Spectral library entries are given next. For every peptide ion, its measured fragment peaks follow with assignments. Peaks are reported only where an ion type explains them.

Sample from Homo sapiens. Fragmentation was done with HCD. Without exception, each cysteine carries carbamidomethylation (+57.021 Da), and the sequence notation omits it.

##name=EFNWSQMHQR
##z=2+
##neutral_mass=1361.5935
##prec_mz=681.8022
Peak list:
    101.0709 ... 2035 Imm-Q
    102.0548 ... 1475 a1
    110.0713 ... 4439 Imm-H
    120.0807 ... 5846 Imm-F
    159.0910 ... 4889 Imm-W
    175.1186 ... 7062 y1
    249.1225 ... 5270 a2
    259.1077 ... 2273 b2-H2O
    277.1182 ... 2472 b2
    303.1760 ... 3018 y2
    373.1498 ... 2607 b3-H2O
    391.1596 ... 1578 b3
    440.2360 ... 3731 y3
    543.7462 ... 1275 y8^2
    571.2811 ... 3018 y4
    769.3378 ... 1157 y6-NH3
    786.3657 ... 9999 y6
    972.4476 ... 4153 y7
    1086.4821 ... 2731 y8
//
Estimated confidence: secure, 99%

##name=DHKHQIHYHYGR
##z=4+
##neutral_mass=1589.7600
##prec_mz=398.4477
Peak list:
    110.0716 ... 7856 Imm-H
    136.0759 ... 3593 Imm-Y
    175.1191 ... 1203 y1
    215.1140 ... 461 y2-NH3
    225.0984 ... 1155 a2
    232.1413 ... 2680 y2
    235.0827 ... 718 b2-H2O
    250.6220 ... 977 b4-H2O^2
    251.1509 ... 695 int IH
    253.0932 ... 3547 b2
    266.1252 ... 416 int HQ
    266.6351 ... 2932 y4^2
    273.1346 ... 1407 int HY-CO
    301.1272 ... 1631 int HY
    348.1668 ... 1429 y5^2
    363.1796 ... 525 b3-H2O
    369.6909 ... 4848 y11^4
    369.9414 ... 3225 y11^4 isotope
    378.1775 ... 602 y3-NH3
    381.1874 ... 495 b3
    393.9450 ... 2585 p-H2O^4
    394.1940 ... 2778 p-NH3^4
    395.2040 ... 9999 y3
    404.2004 ... 1896 y9^3
    416.6961 ... 3200 y6^2
    439.7226 ... 781 b7-H2O^2
    446.8989 ... 1199 y10^3
    448.7282 ... 1293 b7^2
    473.2399 ... 1352 y7^2
    500.2360 ... 579 b4-H2O
    516.2644 ... 825 int HQIH
    528.7568 ... 1764 y8-NH3^2
    532.2634 ... 4187 y4
    537.2686 ... 607 y8^2
    605.7975 ... 1172 y9^2
    695.3263 ... 2971 y5
    832.3851 ... 1043 y6
//
Estimated confidence: secure, 99%

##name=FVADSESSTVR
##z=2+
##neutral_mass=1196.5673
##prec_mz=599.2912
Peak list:
    120.0810 ... 8363 Imm-F
    175.1194 ... 680 y1
    187.0721 ... 126 int AD
    217.0818 ... 130 int SE
    219.1492 ... 9999 a2
    247.1441 ... 3051 b2
    274.1031 ... 222 int ADS
    318.1795 ... 135 b3
    375.2347 ... 310 y3
    462.2692 ... 406 y4
    549.2996 ... 1518 y5
    678.3417 ... 846 y6
    747.3592 ... 242 y7-H2O
    765.3743 ... 2688 y7
    862.3851 ... 112 y8-H2O
    880.3981 ... 1551 y8
    933.4296 ... 642 y9-H2O
    951.4374 ... 6645 y9
//
Estimated confidence: secure, 99%